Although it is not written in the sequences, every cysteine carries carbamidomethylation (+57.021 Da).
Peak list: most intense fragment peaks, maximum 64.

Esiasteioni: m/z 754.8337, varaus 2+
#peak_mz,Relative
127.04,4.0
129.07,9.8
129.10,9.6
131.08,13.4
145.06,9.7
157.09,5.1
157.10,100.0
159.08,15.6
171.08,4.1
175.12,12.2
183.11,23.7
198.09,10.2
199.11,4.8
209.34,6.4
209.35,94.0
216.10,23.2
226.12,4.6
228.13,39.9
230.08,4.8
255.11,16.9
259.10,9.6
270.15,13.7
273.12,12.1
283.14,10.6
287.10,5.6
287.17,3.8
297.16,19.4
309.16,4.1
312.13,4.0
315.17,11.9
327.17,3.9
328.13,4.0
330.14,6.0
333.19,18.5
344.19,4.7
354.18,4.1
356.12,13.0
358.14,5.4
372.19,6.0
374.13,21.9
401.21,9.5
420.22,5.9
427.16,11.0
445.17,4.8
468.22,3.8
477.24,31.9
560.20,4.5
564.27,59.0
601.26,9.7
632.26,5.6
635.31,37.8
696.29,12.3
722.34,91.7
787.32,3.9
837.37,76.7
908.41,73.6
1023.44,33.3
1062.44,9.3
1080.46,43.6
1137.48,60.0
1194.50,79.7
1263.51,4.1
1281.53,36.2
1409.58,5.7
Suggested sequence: VGASGGGDADSASGSGTR, probability 0.99
Calculated monoisotopic mass: 1507.6499 Da
Mass error: +2.0 ppm
Bond coverage: 16 of 17
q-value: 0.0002
Neutral mass: 1507.653 Da
Residues the ladder does not order: G16-T17
Peak identities: 129.07 -> int GA, 129.10 -> a2, 131.08 -> int AS-CO, 145.06 -> int SG, 157.10 -> b2, 159.08 -> int AS, 175.12 -> y1, 198.09 -> int GAS-H2O, 216.10 -> int GAS, 228.13 -> b3, 230.08 -> int GGD, 259.10 -> int SGGG, 273.12 -> int GASG, 287.10 -> int GGGD, 287.17 -> a4, 297.16 -> b4-H2O, 315.17 -> b4, 333.19 -> y3, 344.19 -> a5, 354.18 -> b5-H2O, 372.19 -> b5, 420.22 -> y4, 468.22 -> b7-H2O, 477.24 -> y5, 564.27 -> y6, 601.26 -> b8, 632.26 -> y15-H2O²⁺, 635.31 -> y7, 696.29 -> y17-H2O²⁺, 722.34 -> y8, 787.32 -> b10, 837.37 -> y9, 908.41 -> y10, 1023.44 -> y11, 1062.44 -> y12-H2O, 1080.46 -> y12, 1137.48 -> y13, 1194.50 -> y14, 1263.51 -> y15-H2O, 1281.53 -> y15, 1409.58 -> y17

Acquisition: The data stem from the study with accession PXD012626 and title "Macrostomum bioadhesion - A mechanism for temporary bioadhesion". The sample was obtained from Macrostomum lignano. Conditions of this sample: strain: DV1; material: tail tissue; extract: deglycosylated. Digestion was done with trypsin. For these measurements the instrument was Q Exactive and fragmentation was done by HCD.